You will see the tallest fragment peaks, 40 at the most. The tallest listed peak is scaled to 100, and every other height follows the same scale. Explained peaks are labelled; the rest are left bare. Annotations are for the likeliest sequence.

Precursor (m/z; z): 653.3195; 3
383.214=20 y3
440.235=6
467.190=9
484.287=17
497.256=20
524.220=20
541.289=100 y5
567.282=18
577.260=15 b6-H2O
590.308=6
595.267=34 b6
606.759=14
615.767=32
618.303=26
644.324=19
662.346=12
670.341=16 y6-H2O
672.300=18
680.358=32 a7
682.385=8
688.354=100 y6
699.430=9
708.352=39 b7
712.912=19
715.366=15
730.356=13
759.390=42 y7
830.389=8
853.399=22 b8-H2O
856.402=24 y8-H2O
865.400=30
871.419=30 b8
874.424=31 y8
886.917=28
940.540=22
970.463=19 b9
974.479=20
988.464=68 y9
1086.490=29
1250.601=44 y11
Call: LASLADLYVNDAFGTAHR, carrying an aluminium ion in place of three protons (+23.958 Da) at an undetermined site
Certainty: 0.90
Measured neutral mass: 1956.937 Da

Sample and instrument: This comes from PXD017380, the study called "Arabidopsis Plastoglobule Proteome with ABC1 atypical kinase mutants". Sample species: Arabidopsis thaliana. Conditions of this sample: strain: Col-0; time: 2.5 weeks growth; medium: soil, 16 hour photoperiod. Enzymatic digestion was performed using trypsin. Acquisition instrument: Q Exactive.